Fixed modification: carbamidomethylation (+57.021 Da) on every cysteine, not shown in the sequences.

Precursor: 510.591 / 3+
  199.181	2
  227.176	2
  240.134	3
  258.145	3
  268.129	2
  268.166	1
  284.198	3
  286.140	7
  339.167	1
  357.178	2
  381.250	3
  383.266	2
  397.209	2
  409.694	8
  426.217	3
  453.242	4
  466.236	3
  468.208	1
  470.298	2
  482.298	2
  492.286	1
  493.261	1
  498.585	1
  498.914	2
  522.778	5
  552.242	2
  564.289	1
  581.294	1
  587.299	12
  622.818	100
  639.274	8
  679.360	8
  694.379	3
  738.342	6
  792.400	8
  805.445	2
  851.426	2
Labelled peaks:
mz,ion
409.69,y7++
466.24,y8++
522.78,y9++
587.30,y10++
622.82,y11++
679.36,y12++
453.24,y12+++
286.14,b3
357.18,b4
268.13,b3-H2O
339.17,b4-H2O
468.21,b5-H2O
581.29,b6-H2O
694.38,b7-H2O
258.15,a3
199.18,internal IL-CO
227.18,internal IL
284.20,internal ILG
Sequence: DGIAEILGHENYAK
Reliability: 90%
PTMs: none
Intensity explained: 77%
Cleavages seen: 6 of 13
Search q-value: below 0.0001
Measured neutral mass: 1528.751 Da

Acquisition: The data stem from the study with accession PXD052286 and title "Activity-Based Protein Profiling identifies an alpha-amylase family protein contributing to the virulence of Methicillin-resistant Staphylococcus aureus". The material is from Staphylococcus aureus. Sample details: strain: USA300 JE2; material: cells; medium: tryptic soy agar with 100 mM MgCl2; time: 24 h growth; extract: streptavidin enrichment of probe-labelled proteins. Protease for the digest: trypsin. Precursors were fragmented using CID; instrument: LTQ Orbitrap.